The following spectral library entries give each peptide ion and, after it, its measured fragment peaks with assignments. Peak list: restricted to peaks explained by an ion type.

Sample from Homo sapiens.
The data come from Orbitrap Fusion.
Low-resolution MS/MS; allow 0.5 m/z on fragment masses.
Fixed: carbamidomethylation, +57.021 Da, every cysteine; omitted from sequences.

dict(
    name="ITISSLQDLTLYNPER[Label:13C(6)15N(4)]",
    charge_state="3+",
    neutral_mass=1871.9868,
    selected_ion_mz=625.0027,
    masses=[185.10, 187.11, 197.09, 215.09, 310.10, 393.17, 411.22, 508.30, 525.26, 688.32, 689.28, 801.36, 802.35, 902.43, 903.40, 971.53, 972.49, 1130.51],
    heights=[50, 100, 16, 37, 17, 27, 32, 16, 32, 76, 21, 56, 25, 67, 26, 60, 39, 16],
    label=["y1", "a2", "b2-H2O", "b2", "b3-H2O", "y3-H2O", "y3", "y8++", "y4", "y5", "y5 isotope", "y6", "y6 isotope", "y7", "y7 isotope", "b9", "b9 isotope", "y9"]
)
Reliability: 99%

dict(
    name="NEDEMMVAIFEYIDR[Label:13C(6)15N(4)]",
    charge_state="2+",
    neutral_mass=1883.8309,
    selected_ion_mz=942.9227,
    masses=[185.11, 216.09, 226.08, 227.11, 244.07, 282.12, 300.12, 341.09, 359.11, 413.28, 471.13, 474.21, 488.20, 489.12, 576.32, 705.28, 750.25, 852.39, 853.36, 965.46, 966.49, 1036.49, 1037.44, 1135.57, 1136.55, 1266.59, 1267.60, 1397.61, 1398.59, 1585.61],
    heights=[65, 29, 16, 19, 34, 16, 19, 21, 35, 19, 20, 27, 32, 13, 38, 21, 13, 45, 26, 45, 27, 100, 77, 73, 52, 51, 48, 28, 28, 15],
    label=["y1", "a2", "b2-H2O", "b2-NH3", "b2", "y2-H2O", "y2", "b3-H2O", "b3", "y3", "b4-NH3", "y7-H2O++", "b4", "b4 isotope", "y4", "y5", "b6", "y6", "y6 isotope", "y7", "y7 isotope", "y8", "y8 isotope", "y9", "y9 isotope", "y10", "y10 isotope", "y11", "y11 isotope", "b13"]
)
Reliability: 99%